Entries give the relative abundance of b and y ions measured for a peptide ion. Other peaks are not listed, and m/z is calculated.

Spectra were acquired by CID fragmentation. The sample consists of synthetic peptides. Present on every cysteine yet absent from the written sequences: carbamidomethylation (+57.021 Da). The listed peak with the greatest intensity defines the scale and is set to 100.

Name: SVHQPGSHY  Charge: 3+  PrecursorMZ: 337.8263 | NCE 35
160.074	2	y2^2
162.587	1	b3^2
182.081	4	y1
187.108	9	b2
226.616	6	b4^2
232.100	1	y4^2
275.143	2	b5^2
280.627	23	y5^2
303.653	3	b6^2
319.140	1	y2
324.167	5	b3
344.656	1	y6^2
347.169	1	b7^2
406.172	7	y3
413.186	100	y7^2
415.699	9	b8^2
452.225	8	b4
462.720	27	y8^2
463.194	27	y4
549.278	1	b5
560.246	8	y5
606.299	1	b6
688.305	1	y6
693.331	1	b7

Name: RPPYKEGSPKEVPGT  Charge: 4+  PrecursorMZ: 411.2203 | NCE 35
120.066	2	y1
176.111	4	b3^2
177.087	1	y2
254.161	38	b2
274.140	3	y3
305.828	1	b8^3
338.179	5	b9^3
351.214	7	b3
364.203	1	y7^2
373.208	3	y4
380.877	15	b10^3
386.211	13	b6^2
407.719	1	y8^2
414.722	4	b7^2
423.891	12	b11^3
436.230	2	y9^2
456.914	100	b12^3
458.238	29	b8^2
489.265	27	b13^3
495.924	1	y14^3
500.751	3	y10^2
502.251	6	y5
506.764	18	b9^2
508.272	44	b14^3
514.277	59	b4
564.798	1	y11^2
570.812	11	b10^2
630.346	1	y6
635.333	6	b11^2
642.372	9	b5
646.330	1	y12^2
684.867	5	b12^2
727.398	9	y7
743.383	1	y14^2
771.415	1	b6
828.436	1	b7
871.452	1	y9
915.468	1	b8
1000.495	1	y10
1012.521	1	b9

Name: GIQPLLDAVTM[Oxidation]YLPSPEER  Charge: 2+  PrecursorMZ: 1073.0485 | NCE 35
299.171	1	b3
396.224	1	b4
433.204	1	y3
530.257	6	y4
569.266	2	y9^2
617.289	2	y5
622.392	4	b6
669.324	1	y11^2
714.342	100	y6
737.419	2	b7
762.356	2	y13^2
808.456	1	b8
827.426	12	y7
875.440	3	y15^2
907.525	6	b9
923.966	14	y16^2
987.996	2	y17^2
990.489	12	y8
1008.572	10	b10
1044.538	1	y18^2
1137.525	8	y9
1238.572	15	y10
1318.671	9	b12
1337.641	5	y11
1408.678	7	y12
1431.755	83	b13
1523.705	7	y13
1528.808	1	b14
1615.840	9	b15
1636.789	2	y14
1712.893	1	b16
1749.873	1	y15
1841.935	1	b17
1846.926	4	y16
1970.978	2	b18

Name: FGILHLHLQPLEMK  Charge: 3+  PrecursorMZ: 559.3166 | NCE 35
204.102	1	y3^2
205.097	5	b2
278.153	30	y2
309.170	2	y5^2
318.181	11	b3
341.208	2	b6^2
373.199	1	y6^2
407.196	3	y3
409.737	8	b7^2
429.741	5	y7^2
431.265	4	b4
466.279	14	b8^2
498.271	8	y8^2
520.280	1	y4
530.309	45	b9^2
568.324	4	b5
578.835	3	b10^2
617.333	40	y5
623.342	40	y10^2
635.377	9	b11^2
679.884	87	y11^2
681.408	23	b6
699.898	100	b12^2
736.426	32	y12^2
745.391	5	y6
764.937	47	y13^2
765.419	47	b13^2
818.467	9	b7
858.475	10	y7
931.551	3	b8
995.534	4	y8
1059.610	11	b9
1108.618	1	y9
1245.677	1	y10
1269.747	1	b11
1398.789	1	b12

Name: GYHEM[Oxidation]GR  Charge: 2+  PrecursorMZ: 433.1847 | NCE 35
221.092	8	b2
232.140	9	y2
244.100	11	b4^2
323.142	100	y5^2
358.151	25	b3
379.176	10	y3
404.674	38	y6^2
487.194	10	b4
508.218	49	y4
634.229	7	b5
645.277	26	y5

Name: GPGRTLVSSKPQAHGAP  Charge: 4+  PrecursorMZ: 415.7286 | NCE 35
155.081	1	b2
187.108	2	y2
191.098	1	y4^2
212.103	1	b3
235.130	1	b5^2
244.129	1	y3
269.149	1	y8^3
290.646	1	y6^2
291.672	6	b6^2
298.159	1	y9^3
327.170	7	y10^3
339.172	1	y7^2
341.206	7	b7^2
360.193	4	y11^3
360.877	2	b11^3
368.204	3	b4
381.188	1	y4
384.722	1	b8^2
397.888	6	y12^3
403.219	1	y8^2
427.242	1	b13^3
428.238	1	b9^2
446.735	2	y9^2
452.225	1	y5
469.252	1	b5
472.928	3	b14^3
483.604	1	y14^3
490.251	25	y10^2
491.936	17	b15^3
492.285	17	b10^2
502.611	21	y15^3
515.615	100	b16^3
534.962	1	y16^3
539.786	17	y11^2
540.812	9	b11^2
580.284	1	y6
582.336	3	b6
596.328	1	y12^2
604.841	1	b12^2
640.359	1	b13^2
677.337	1	y7
681.404	1	b7
708.889	1	b14^2
737.400	1	b15^2
753.413	1	y15^2
768.436	1	b8
855.468	1	b9
892.464	1	y9

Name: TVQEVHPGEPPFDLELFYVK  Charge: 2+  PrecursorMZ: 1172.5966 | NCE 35
329.182	1	b3
409.245	7	y3
458.225	14	b4
556.313	11	y4
557.293	18	b5
586.291	2	b11^2
669.397	12	y5
684.366	7	y11^2
694.352	67	b6
717.338	2	b13^2
748.887	1	y12^2
773.880	3	b14^2
777.398	7	y13^2
791.405	4	b7
798.440	6	y6
825.924	4	y14^2
848.426	6	b8
894.944	21	b16^2
911.524	39	y7
943.988	4	y16^2
977.469	100	b9
1008.509	3	y17^2
1026.551	7	y8
1050.010	3	b18^2
1072.539	2	y18^2
1074.521	5	b10
1122.073	3	y19^2
1173.619	1	y9
1270.672	4	y10
1318.643	3	b12
1367.725	91	y11
1433.670	22	b13
1496.767	4	y12
1546.754	4	b14
1553.789	14	y13
1650.841	81	y14
1675.796	6	b15
1787.900	8	y15
1788.880	27	b16
1886.969	1	y16
1935.949	4	b17

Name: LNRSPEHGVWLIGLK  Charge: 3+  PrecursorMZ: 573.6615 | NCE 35
159.113	1	y3^2
192.621	1	b3^2
228.134	2	b2
236.137	1	b4^2
260.197	3	y2
272.197	2	y5^2
317.218	12	y3
349.185	2	b6^2
365.237	2	y6^2
384.235	4	b3
417.714	55	b7^2
430.302	10	y4
443.281	13	y8^2
446.225	97	b8^2
471.267	9	b4
495.759	50	b9^2
511.811	73	y9^2
543.386	20	y5
568.320	7	b5
588.799	30	b10^2
624.859	3	y11^2
645.341	53	b11^2
668.375	8	y12^2
697.363	57	b6
701.883	23	b12^2
729.466	70	y6
730.394	100	b13^2
746.425	10	y13^2
786.936	15	b14^2
803.447	13	y14^2
828.534	24	y7
834.422	8	b7
885.556	73	y8
891.443	2	b8
990.512	4	b9
1022.615	4	y9
1151.657	1	y10
1176.591	1	b10
1248.710	1	y11
1289.675	1	b11
1335.742	1	y12
1459.781	1	b13

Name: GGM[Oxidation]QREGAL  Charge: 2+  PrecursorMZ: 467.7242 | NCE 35
132.102	1	y1
203.139	7	y2
260.160	4	y3
262.086	7	b3
273.626	2	b5^2
337.185	2	y6^2
338.148	4	b6^2
366.658	1	b7^2
389.203	12	y4
390.144	9	b4
402.177	100	b8^2
410.703	37	y7^2
439.213	7	y8^2
545.304	15	y5
546.245	25	b5
673.363	19	y6
675.288	16	b6
732.309	14	b7
803.346	48	b8
820.398	1	y7

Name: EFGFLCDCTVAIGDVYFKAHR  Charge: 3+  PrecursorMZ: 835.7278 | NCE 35
256.159	1	y4^2
277.118	1	b2
312.178	1	y2
329.693	1	y5^2
334.140	1	b3
383.215	1	y3
411.224	1	y6^2
460.759	2	y7^2
481.208	1	b4
511.310	1	y4
518.272	1	y8^2
546.783	6	y9^2
594.292	3	b5
603.325	2	y10^2
638.844	6	y11^2
658.378	2	y5
688.378	2	y12^2
738.902	3	y13^2
754.323	2	b6
818.917	8	y14^2
821.442	4	y6
869.350	1	b7
876.430	31	y15^2
920.510	5	y7
956.446	100	y16^2
1035.537	1	y8
1092.558	1	y9
1097.503	1	b19^2
1188.567	1	y20^2
1205.643	1	y10
1229.497	1	b10
1276.680	1	y11
1300.534	1	b11
1375.748	1	y12
1470.639	1	b13
1476.796	1	y13
1585.666	1	b14
1684.734	1	b15

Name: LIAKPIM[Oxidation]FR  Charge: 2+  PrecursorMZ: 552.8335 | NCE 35
175.119	4	y1
227.175	10	b2
262.184	1	b5^2
298.213	5	b3
322.187	2	y2
340.183	5	y5^2
392.243	1	b7^2
404.231	12	y6^2
426.307	2	b4
439.749	28	y7^2
469.223	2	y3
496.292	12	y8^2
523.360	3	b5
582.307	2	y4
636.444	1	b6
679.360	100	y5
783.480	1	b7
807.455	7	y6
878.492	28	y7
930.548	3	b8
991.576	1	y8

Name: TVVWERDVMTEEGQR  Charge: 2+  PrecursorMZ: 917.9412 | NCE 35
300.192	4	b3
360.199	46	y3
475.224	2	y8^2
486.271	4	b4
489.242	39	y4
493.259	7	b8^2
609.303	1	b10^2
610.788	32	y10^2
615.314	6	b5
618.284	12	y5
673.824	5	b11^2
675.309	7	y11^2
719.332	23	y6
738.345	5	b12^2
768.349	11	y12^2
771.415	30	b6
817.883	9	y13^2
850.372	29	y7
886.442	100	b7
949.441	83	y8
985.510	13	b8
1064.468	28	y9
1116.551	21	b9
1217.598	9	b10
1220.569	4	y10
1346.641	45	b11
1349.611	1	y11
1475.683	60	b12
1532.705	8	b13
1535.691	1	y12
1634.759	1	y13
1660.764	11	b14

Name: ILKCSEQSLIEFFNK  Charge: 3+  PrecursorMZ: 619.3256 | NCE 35
178.139	1	b3^2
227.175	9	b2
258.154	3	b4^2
261.156	8	y2
278.150	1	y4^2
355.270	5	b3
366.191	8	b6^2
399.213	14	y6^2
408.224	12	y3
430.221	9	b7^2
455.755	7	y7^2
473.737	30	b8^2
499.271	12	y8^2
515.301	9	b4
530.279	36	b9^2
555.293	44	y4
563.301	18	y9^2
586.821	38	b10^2
602.333	65	b5
627.822	2	y10^2
651.342	20	b11^2
671.338	5	y11^2
684.335	71	y5
724.876	17	b12^2
731.376	9	b6
751.353	11	y12^2
797.419	100	y6
798.411	45	b13^2
815.401	76	y13^2
855.432	22	b14^2
859.434	9	b7
871.943	26	y14^2
910.503	16	y7
946.466	13	b8
997.535	12	y8
1059.550	14	b9
1125.594	1	y9
1172.634	1	b10
1254.636	1	y10
1301.677	1	b11
1448.745	1	b12
1501.699	1	y12

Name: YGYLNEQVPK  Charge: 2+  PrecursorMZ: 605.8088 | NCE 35
221.092	8	b2
244.166	79	y2
343.234	19	y3
384.155	45	b3
414.235	1	y7^2
471.293	15	y4
495.766	42	y8^2
497.239	16	b4
524.277	4	y9^2
600.335	7	y5
611.282	1	b5
714.378	100	y6
740.325	6	b6
827.462	72	y7
868.384	10	b7
967.452	76	b8
990.525	20	y8
1047.547	15	y9
1064.505	3	b9